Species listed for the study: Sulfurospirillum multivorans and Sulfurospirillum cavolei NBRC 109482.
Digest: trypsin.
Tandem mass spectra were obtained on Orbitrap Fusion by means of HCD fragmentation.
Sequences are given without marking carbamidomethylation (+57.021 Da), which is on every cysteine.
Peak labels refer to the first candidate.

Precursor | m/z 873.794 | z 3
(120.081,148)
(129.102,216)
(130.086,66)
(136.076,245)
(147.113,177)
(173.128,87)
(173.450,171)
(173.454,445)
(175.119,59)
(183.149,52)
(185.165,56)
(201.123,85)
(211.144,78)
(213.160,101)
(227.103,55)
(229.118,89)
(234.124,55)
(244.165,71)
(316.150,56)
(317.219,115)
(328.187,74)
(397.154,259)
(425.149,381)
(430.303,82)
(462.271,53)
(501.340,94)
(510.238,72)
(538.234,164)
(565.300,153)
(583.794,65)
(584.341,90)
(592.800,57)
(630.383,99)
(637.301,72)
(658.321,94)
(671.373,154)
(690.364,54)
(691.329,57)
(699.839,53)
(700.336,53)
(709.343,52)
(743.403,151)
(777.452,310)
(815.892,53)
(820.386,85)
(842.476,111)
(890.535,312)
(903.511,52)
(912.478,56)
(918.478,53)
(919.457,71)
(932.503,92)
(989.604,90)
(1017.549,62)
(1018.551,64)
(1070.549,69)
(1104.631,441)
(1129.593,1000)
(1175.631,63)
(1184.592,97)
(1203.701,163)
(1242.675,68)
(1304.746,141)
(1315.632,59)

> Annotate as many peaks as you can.
y1+ +K 147.113
y3+ +GI 317.219
y4+ +L 430.303
y5+ +A 501.340
y6+ +E 630.383
y7+ +F 777.452
y8+ +I 890.535
y9+ +V 989.604
y10+ +D 1104.631
y11+ +V 1203.701
y12+ +T 1304.746
b5+ 584.341
b6+ +S 671.373
b9+ +PGS 912.478
b11+ +GT 1070.549
b12+ +N 1184.592
b12++ 592.800
b13+ +M 1315.632
b13++ 658.321
b16++ +TVD 815.892
y1-H2O+ 129.102
y1-NH3+ 130.086
b12-H2O++ 583.794
b14-H2O++ 699.839
b14-NH3++ 700.336
internal LDS 316.150
internal DVI 328.187
imm(F) 120.081

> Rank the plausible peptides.
* KLNLDSPGSGTNMTVDVIFEALGIK 0.99

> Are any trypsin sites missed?
1; cleavage was missed after K1.

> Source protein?
TRAP transporter solute receptor, TAXI family (SMUL_0406, A0AA86DX76, Sulfurospirillum multivorans), residues 137 to 161.

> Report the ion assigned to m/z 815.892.
m/z 815.892 = b16++; the first 16 residues (KLNLDSPGSGTNMTVD), charge 2+.

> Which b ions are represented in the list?
b5, b6, b9, b11, b12, b13 and b16.